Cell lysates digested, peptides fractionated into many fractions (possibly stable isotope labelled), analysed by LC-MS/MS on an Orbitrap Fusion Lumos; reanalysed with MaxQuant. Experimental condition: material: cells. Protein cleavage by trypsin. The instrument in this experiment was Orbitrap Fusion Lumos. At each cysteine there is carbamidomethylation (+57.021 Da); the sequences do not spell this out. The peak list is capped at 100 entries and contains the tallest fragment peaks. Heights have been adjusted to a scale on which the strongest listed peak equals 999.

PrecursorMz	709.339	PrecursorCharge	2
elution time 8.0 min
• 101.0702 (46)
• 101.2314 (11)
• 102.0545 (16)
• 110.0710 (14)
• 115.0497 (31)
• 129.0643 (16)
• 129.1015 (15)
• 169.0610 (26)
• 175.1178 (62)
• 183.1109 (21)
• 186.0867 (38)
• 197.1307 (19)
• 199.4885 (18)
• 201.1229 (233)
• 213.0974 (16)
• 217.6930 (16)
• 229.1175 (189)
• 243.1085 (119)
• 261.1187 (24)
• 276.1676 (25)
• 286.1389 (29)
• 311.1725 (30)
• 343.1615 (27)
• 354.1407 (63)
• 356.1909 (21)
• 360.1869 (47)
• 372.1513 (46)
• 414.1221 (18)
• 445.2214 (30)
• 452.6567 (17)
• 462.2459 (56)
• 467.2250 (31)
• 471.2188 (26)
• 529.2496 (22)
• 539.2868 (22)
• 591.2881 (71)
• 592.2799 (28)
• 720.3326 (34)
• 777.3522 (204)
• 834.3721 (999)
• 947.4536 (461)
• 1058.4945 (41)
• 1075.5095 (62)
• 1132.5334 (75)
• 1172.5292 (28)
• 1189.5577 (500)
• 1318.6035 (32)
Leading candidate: VEGGQLGGEEWTR
Posterior probability: 99%
Runners-up: -
Modifications: none; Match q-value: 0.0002
Identified fragments: y1 (175.1178), y2 (276.1676), y3 (462.2459), y4 (591.2881), y5 (720.3326), y6 (777.3522), y7 (834.3721), y8 (947.4536), y9 (1075.5095), y10 (1132.5334), y11 (1189.5577), y12 (1318.6035), b2 (229.1175), b3 (286.1389), b4 (343.1615), b5 (471.2188), y3-NH3 (445.2214), y9-NH3 (1058.4945), y9-H2O++ (529.2496), y11-NH3 (1172.5292), a2 (201.1229), GG internal (115.0497), GQ internal (186.0867), GGQ internal (243.1085), GGQL internal (356.1909), EGGQ internal (372.1513), imm. Q (101.0702), imm. E (102.0545)